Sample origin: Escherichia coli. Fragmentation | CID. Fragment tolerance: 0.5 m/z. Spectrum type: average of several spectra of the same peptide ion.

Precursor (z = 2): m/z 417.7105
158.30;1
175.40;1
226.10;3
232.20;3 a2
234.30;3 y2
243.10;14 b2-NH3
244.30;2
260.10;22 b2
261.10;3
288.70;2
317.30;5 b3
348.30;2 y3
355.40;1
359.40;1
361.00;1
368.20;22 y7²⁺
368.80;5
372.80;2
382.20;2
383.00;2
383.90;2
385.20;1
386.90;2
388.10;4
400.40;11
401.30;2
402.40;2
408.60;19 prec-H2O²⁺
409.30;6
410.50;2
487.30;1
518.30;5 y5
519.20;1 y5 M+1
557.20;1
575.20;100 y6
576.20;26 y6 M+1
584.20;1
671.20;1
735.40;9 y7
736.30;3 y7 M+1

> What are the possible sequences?
VC[Carbamidomethyl]GVANSK (secure)